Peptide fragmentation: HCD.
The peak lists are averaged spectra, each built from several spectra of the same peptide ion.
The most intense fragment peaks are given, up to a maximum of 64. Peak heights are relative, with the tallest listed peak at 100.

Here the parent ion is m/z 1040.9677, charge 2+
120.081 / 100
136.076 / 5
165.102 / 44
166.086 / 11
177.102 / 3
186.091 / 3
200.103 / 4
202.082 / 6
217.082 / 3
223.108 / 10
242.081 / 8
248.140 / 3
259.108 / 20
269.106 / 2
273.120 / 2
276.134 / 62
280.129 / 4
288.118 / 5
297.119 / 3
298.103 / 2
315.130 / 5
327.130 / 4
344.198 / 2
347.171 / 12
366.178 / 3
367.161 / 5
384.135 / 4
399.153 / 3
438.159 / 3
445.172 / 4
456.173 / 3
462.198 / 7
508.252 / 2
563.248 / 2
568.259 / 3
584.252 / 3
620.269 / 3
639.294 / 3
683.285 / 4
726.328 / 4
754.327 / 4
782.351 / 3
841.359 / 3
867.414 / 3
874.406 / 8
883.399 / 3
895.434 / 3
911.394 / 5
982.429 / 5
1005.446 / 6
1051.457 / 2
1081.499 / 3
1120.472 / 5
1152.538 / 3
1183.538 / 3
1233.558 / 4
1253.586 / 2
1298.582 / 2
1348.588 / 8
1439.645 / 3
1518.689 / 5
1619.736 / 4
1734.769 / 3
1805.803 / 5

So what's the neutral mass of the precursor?
From (m/z − 1.00728) × 2 we get 2079.921 Da.

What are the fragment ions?
120.081 is immonium F | 166.086 is y(1)+ | 200.103 is QA internal | 202.082 is SGG internal | 217.082 is DT internal | 223.108 is y(2)+ | 248.140 is a(2)+ | 259.108 is b(2)-NH3+ | 269.106 is MH internal | 273.120 is ASGG internal | 276.134 is b(2)+ | 280.129 is y(3)+ | 288.118 is ADT internal | 315.130 is QAD internal | 347.171 is b(3)+ | 366.178 is HID internal | 367.161 is y(4)+ | 384.135 is DMH internal | 445.172 is b(4)-NH3+ | 462.198 is b(4)+ | 563.248 is b(5)+ | 620.269 is b(6)+ | 874.406 is y(9)+ | 1005.446 is y(10)+ | 1120.472 is y(11)+ | 1233.558 is y(12)+ | 1348.588 is y(13)+ | 1518.689 is y(15)+ | 1619.736 is y(16)+ | 1734.769 is y(17)+ | 1805.803 is y(18)+

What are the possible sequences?
FQADTGIDIDMHIDAASGGF
Reliability: 0.99
Also possible: -

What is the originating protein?
Glutamate decarboxylase alpha (gadA, P69908), residues 230 to 249 (shared; other genes: 1).

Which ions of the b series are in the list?
b2, b3, b4, b5 and b6.